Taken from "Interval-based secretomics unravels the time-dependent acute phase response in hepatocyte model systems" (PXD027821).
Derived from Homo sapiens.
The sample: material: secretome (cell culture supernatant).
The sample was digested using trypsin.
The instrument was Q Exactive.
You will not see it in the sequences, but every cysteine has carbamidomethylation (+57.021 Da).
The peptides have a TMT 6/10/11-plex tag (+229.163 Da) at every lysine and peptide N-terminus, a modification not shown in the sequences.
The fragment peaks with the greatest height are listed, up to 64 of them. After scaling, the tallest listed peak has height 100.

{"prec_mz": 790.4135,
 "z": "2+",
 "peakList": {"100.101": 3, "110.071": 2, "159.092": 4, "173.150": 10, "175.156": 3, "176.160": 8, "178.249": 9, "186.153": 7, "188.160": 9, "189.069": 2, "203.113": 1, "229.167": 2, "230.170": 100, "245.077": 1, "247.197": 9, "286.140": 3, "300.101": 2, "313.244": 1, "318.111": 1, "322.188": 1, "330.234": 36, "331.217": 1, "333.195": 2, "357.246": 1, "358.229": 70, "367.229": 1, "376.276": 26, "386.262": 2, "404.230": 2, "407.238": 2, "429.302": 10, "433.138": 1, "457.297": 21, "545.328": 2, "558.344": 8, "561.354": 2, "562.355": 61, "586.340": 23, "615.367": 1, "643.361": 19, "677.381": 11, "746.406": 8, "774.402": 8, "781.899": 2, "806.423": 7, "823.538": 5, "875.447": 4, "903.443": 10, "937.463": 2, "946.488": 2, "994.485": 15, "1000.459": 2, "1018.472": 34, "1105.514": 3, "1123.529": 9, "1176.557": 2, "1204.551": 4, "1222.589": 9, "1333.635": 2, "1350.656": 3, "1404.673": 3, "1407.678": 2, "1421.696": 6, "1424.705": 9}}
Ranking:
#1 QVEGMEDWK (0.99)
Intensity explained: 83% | Cleavages seen: 8 of 8 | From protein: Zinc-alpha-2-glycoprotein (AZGP1, P25311) | Protein's organism: Homo sapiens
Peaks accounted for: 230.170 cleaved tag, 358.229 b1, 562.355 y2, 330.234 a1, 1018.472 b7, 376.276 y1, 586.340 b3, 457.297 b2, 643.361 b4, 994.485 y6, 677.381 y3, 429.302 a2, 903.443 b6, 1222.589 y8, 1123.529 y7, 746.406 a5, 774.402 b5, 558.344 a3, 806.423 y4, 159.092 immonium W, 875.447 a6, 1204.551 b8, 1105.514 y7-H2O, 286.140 int VEG, 1176.557 a8, 781.899 precursor-NH3^2+, 1000.459 b7-H2O, 545.328 y2-NH3, 937.463 y5, 189.069 int GM, 300.101 int EGM-H2O, 245.077 int ED, 318.111 int EGM, 433.138 int GMED, 615.367 a4